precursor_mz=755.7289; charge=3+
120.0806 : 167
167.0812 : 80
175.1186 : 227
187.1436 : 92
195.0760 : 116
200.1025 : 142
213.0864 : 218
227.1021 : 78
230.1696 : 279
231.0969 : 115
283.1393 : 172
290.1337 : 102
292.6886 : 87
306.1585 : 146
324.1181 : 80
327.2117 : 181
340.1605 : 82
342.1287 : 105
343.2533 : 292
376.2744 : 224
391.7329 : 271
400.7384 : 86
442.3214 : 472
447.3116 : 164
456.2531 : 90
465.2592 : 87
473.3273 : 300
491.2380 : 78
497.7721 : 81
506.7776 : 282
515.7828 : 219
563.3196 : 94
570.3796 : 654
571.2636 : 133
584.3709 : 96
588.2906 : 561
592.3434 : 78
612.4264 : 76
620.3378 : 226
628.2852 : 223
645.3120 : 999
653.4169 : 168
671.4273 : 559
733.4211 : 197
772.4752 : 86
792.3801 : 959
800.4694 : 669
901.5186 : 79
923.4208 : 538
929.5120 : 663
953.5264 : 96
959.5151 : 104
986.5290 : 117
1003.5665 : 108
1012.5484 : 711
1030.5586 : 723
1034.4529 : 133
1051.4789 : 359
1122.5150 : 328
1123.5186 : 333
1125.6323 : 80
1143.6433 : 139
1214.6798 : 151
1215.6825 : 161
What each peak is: 175.1186 y1; 306.1585 y2; 491.2380 y4; 588.2906 y5; 645.3120 y6; 792.3801 y7; 923.4208 y8; 1051.4789 y9; 1122.5150 y10; 343.2533 b1; 442.3214 b2; 570.3796 b3; 671.4273 b4; 800.4694 b5; 929.5120 b6; 1030.5586 b7; 1143.6433 b8; 1214.6798 b9; 571.2636 y5-NH3; 628.2852 y6-NH3; 1034.4529 y9-NH3; 653.4169 b4-H2O; 1012.5484 b7-H2O; 1125.6323 b8-H2O; 772.4752 a5; 901.5186 a6; 200.1025 int(AQ); 213.0864 int(TE-H2O); 231.0969 int(TE); 283.1393 int(PGQ); 340.1605 int(GPGQ); 120.0806 imm(F); 230.1696 cleaved tag; 1123.5186 y10 isotope; 1215.6825 b9 isotope
Candidates, best first: {"[+229.1629]-LVQTEETLAQMFGPGQMR": 0.90}
Modifications: a TMT 6/10/11-plex tag on the N-terminus
Chemical formula: C95[13C]4H162N25[15N]O30S2
Monoisotopic mass: 2264.1496 Da
Precursor error: +6.7 ppm
Bond coverage: 16 of 17
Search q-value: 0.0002
Measured neutral mass: 2264.165 Da
Residues whose order the peaks leave open: G15-Q16

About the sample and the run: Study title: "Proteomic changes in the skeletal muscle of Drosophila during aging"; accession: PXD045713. The biological source of the sample is Drosophila melanogaster. The sample: run type: fraction series; strain: w1118; material: thorax (skeletal muscle), male; mixed conditions: age 1 week and 8 weeks; fraction: 2. For digestion, trypsin was used. The measurements used Orbitrap Fusion as the mass spectrometer and HCD for fragmentation.